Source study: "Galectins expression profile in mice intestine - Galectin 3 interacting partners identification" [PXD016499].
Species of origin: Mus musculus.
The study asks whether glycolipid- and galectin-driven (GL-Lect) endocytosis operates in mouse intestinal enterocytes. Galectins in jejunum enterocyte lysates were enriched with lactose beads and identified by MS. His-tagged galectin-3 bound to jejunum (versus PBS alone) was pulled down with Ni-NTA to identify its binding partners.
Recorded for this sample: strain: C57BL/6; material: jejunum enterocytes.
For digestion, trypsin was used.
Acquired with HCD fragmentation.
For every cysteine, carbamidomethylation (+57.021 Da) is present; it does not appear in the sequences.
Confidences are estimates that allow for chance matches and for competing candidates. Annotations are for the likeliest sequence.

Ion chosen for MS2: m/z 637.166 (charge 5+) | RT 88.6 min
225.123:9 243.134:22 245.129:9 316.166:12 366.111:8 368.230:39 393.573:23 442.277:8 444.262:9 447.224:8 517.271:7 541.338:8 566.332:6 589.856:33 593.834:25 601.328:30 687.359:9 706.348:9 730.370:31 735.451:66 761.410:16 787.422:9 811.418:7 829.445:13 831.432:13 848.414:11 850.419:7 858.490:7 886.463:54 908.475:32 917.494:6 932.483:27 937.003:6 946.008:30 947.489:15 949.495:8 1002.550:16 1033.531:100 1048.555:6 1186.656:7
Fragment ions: 442.277 -> y4+, 735.451 -> y7+ +PPV, 368.230 -> y7++, 589.856 -> y11++, 393.573 -> y11+++, 787.422 -> b15++, 917.494 -> b17++ +FL, 946.008 -> b18++ +G, 1002.550 -> b19++ +I, 937.003 -> b18-H2O++, 316.166 -> PFA internal, 444.262 -> PFAK internal
Interpretation: GSLVHVKDTDIAVHTFLGIPFAKPPVGPLR, probability 0.60 / other, probability 0.40